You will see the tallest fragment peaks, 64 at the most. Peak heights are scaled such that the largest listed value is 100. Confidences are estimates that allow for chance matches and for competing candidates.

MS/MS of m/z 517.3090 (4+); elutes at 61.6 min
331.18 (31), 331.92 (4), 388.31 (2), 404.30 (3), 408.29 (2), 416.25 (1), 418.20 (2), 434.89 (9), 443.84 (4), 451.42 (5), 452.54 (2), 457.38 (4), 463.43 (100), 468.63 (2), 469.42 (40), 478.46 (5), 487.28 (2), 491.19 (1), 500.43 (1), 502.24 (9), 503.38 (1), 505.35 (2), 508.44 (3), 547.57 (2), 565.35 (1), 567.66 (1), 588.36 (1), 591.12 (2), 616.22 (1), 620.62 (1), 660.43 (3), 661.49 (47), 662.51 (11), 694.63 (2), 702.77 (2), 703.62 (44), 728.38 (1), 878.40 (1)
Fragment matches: 451.42 -> y1, 661.49 -> y3, 331.18 -> y3++, 591.12 -> y5++, 418.20 -> y6+++, 443.84 -> b5++, 487.28 -> b6++, 703.62 -> b7++, 434.89 -> b5-H2O++, 478.46 -> b6-H2O++, 452.54 -> y1 isotope, 662.51 -> y3 isotope
Best match: (tmtpro)-EMYSASK(tmtpro)PLK(tmtpro), 0.99
PTMs: a TMTpro tag on the N-terminus, a TMTpro tag on K7 and a TMTpro tag on K10 | Formula: C75[13C]21H159N15[15N]6O25S | Calculated monoisotopic mass: 2065.2063 Da | Precursor error: +0.3 ppm

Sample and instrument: In terms of species, the sample is from Mus musculus. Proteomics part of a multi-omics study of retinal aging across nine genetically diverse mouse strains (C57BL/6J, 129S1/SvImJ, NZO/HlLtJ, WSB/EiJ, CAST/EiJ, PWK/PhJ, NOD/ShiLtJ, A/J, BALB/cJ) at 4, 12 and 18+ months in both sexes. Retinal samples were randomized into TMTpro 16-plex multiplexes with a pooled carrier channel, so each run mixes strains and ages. Conditions of this sample: material: retina; mixed conditions: nine mouse strains at 4, 12 and 18 months, both sexes, plus pooled carrier channel. Protease: trypsin. Fragmentation was carried out by CID, with Orbitrap Eclipse as the instrument. Low-resolution MS/MS; allow 0.5 m/z on fragment masses.